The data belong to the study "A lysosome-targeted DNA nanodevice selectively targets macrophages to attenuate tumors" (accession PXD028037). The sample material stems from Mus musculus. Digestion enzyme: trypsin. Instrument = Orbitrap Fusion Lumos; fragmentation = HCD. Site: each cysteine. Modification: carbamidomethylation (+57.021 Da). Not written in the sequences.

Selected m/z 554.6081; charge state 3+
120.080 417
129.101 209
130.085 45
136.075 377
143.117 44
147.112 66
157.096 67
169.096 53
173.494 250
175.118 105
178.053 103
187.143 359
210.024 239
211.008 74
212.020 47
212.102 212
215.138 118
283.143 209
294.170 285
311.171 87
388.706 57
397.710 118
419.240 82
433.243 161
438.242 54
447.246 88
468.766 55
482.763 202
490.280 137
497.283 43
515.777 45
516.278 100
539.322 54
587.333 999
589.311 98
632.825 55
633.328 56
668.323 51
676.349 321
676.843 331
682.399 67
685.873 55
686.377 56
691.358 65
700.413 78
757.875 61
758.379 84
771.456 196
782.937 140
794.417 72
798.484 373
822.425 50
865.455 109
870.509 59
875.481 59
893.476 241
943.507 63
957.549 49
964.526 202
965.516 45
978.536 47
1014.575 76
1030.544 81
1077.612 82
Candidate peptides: {"FYSSFSGGFKGPQPR": 0.99}
PTMs: none
Matched intensity: 23%
Protein: von Willebrand factor A domain-containing protein 5A (Vwa5a, Q99KC8)
Position in protein: 621-635
Species: Mus musculus
Precursor neutral mass: 1660.802 Da
Residues whose order the peaks leave open: G7-F9, K10-G11, P12-P14
Assigned peaks: immonium F at 120.080 | immonium Y at 136.075 | y13^2 at 676.349 | a2 at 283.143 | y1 at 175.118 | y11^2 at 589.311 | y14^2 isotope at 758.379 | y10 at 1030.544 | y6 at 682.399 | y9 at 943.507 | y14^2 at 757.875 | y12^2 isotope at 633.328 | y12^2 at 632.825 | y10^2 at 515.777 | y4 at 497.283
Further peaks fit a co-eluting peptide: VGKVEHGSVALPAIMR [z=3] - b2 at 157.096 | y3 at 419.240 | y4 at 490.280 | y5 at 587.333 | y6 at 700.413 | y7 at 771.456 | b8 at 794.417 | y9 at 957.549 | b10 at 964.526 | y10 at 1014.575 | b11 at 1077.612